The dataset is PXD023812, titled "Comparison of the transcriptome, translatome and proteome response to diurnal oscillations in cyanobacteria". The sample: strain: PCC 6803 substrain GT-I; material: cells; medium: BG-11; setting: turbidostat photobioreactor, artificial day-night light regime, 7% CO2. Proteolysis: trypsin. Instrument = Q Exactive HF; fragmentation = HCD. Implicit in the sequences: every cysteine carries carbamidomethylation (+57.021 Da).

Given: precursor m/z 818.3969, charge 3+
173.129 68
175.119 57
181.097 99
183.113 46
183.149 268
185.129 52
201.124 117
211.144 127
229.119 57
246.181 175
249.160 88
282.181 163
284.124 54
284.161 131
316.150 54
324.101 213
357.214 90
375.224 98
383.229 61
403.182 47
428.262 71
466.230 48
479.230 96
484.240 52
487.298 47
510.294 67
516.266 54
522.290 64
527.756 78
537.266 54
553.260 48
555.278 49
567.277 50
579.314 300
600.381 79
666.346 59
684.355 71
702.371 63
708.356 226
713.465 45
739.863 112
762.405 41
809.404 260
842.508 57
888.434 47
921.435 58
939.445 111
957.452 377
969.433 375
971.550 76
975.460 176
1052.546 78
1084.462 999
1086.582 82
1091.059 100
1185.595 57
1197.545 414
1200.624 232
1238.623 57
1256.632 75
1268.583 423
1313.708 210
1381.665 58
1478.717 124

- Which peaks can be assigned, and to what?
  246.181: y2 +VK; 375.224: y3 +E; 522.290: y4 +F; 579.314: y5 +G; 708.356: y6 +E; 809.404: y7 +T; 969.433: y8 +C; 1084.462: y9 +D; 1197.545: y10 +I; 1268.583: y11 +A; 1381.665: y12 +I; 1478.717: y13 +P; 739.863: y13^2+; 201.124: b2 +LS; 516.266: b5 +TVD; 702.371: b7 +SV; 888.434: b9 +EG; 975.460: b10 +S; 1185.595: b12 +PI; 1256.632: b13 +A; 357.214: y3-18; 183.113: b2-18; 284.161: b3-18; 383.229: b4-18; 684.355: b7-18; 957.452: b10-18; 1238.623: b13-18; 173.129: a2; 183.149: PI-28 internal; 185.129: IA internal; 211.144: PI internal; 229.119: VE internal; 282.181: PIA internal; 316.150: TVD internal; 403.182: STVD internal; 510.294: PIAID internal

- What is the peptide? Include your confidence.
  LSTVDSVEGSPIAIDCTEGFEVK (99%)

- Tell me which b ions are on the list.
  b2, b5, b7, b9, b10, b12 and b13.

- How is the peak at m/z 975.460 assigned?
  m/z 975.460, ion b10, the first 10 residues (LSTVDSVEGS), charge 1+.

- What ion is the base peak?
  The peak at m/z 1084.462 comes from y9, that is, the last 9 residues (DCTEGFEVK), charge 1+.